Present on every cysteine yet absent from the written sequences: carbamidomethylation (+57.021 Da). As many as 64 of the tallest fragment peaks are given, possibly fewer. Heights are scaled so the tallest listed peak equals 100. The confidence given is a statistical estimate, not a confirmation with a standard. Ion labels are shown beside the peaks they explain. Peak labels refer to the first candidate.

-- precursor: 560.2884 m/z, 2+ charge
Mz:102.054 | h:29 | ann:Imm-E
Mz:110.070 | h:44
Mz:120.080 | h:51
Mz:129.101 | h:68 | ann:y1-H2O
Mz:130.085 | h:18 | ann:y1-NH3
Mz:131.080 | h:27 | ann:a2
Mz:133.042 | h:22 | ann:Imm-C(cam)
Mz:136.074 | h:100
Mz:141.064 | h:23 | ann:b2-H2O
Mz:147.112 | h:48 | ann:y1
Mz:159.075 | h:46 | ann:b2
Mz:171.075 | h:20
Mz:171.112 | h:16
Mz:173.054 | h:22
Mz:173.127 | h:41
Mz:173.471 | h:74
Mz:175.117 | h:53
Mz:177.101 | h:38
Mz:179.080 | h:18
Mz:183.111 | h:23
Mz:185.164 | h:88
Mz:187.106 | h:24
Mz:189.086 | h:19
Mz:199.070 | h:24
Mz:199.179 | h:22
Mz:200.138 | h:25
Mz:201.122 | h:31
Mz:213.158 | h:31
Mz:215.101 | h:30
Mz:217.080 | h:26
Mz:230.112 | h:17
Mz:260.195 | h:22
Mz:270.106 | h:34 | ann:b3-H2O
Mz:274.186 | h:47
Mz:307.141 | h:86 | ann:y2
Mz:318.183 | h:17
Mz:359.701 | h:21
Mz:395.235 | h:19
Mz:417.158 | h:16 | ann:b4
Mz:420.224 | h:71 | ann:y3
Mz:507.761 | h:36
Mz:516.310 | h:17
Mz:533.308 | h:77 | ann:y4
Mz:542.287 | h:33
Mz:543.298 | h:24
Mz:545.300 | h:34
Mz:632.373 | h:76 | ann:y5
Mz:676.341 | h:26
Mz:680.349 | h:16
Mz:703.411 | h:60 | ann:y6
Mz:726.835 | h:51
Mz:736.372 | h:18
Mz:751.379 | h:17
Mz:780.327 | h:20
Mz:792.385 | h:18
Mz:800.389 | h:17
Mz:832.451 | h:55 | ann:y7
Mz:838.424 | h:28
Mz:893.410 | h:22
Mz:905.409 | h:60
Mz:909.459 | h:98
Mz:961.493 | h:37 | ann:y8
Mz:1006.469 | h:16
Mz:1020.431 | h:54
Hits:
#1 ASEEAVILCK	0.99
Mods: only the fixed ones
Elemental formula: C47H82N12O17S
Theoretical neutral mass: 1118.5642 Da
Bond coverage: 8 of 9
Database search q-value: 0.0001
Neutral mass: 1118.562 Da

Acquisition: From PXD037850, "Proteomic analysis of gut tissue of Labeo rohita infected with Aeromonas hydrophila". Species of origin: Labeo rohita. Digestion enzyme: trypsin. Spectra were recorded on Orbitrap Fusion using HCD fragmentation.